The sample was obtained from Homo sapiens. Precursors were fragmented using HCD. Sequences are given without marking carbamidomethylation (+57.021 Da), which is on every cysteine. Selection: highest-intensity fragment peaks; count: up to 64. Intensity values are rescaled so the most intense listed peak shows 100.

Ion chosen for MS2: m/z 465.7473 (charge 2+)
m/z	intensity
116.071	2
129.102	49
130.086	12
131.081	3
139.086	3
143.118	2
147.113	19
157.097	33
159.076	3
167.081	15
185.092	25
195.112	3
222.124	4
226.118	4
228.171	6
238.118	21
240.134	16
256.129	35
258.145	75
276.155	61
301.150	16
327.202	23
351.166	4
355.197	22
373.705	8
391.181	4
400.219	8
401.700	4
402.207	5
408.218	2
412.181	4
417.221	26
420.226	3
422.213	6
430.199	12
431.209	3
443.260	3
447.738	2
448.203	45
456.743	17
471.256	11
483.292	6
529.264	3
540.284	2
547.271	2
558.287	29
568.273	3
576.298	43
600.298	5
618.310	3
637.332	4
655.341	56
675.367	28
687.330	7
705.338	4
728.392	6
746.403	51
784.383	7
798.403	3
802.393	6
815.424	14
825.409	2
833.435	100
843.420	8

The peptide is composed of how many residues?
Length: 9 residues.

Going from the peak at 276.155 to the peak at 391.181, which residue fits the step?
The step is 115.026; aspartate (D) has residue mass 115.027 and matches it.

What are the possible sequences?
PSAVKGDEK - 99%

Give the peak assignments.
833.44 is y8; 258.15 is y2-H2O; 276.16 is y2; 655.34 is b7; 746.40 is y7; 129.10 is y1-H2O; 448.20 is y4; 576.30 is y5; 256.13 is b3; 157.10 is a2; 558.29 is y5-H2O; 675.37 is y6; 417.22 is y8++; 185.09 is b2; 327.20 is a4; 355.20 is b4; 238.12 is b3-H2O; 147.11 is y1; 456.74 is p-H2O++; 301.15 is internal KGD; 167.08 is b2-H2O; 815.42 is y8-H2O; 130.09 is y1-NH3; 373.71 is y7++; 400.22 is internal VKGD; 784.38 is b8; 728.39 is y7-H2O; 228.17 is internal VK; 483.29 is b5; 637.33 is b7-H2O; 391.18 is y3; 159.08 is internal SA; 131.08 is internal SA-CO; 408.22 is y8-H2O++

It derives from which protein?
Nuclear inhibitor of protein phosphatase 1 (PPP1R8, Q12972), residues 134 to 142.

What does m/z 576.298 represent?
At m/z 576.298 the ion is y5, which denotes the last 5 residues (KGDEK), charge 1+.

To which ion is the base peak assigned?
m/z 833.435 is labelled y8, which refers to the last 8 residues (SAVKGDEK), charge 1+.

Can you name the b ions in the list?
b2, b3, b4, b5, b7 and b8.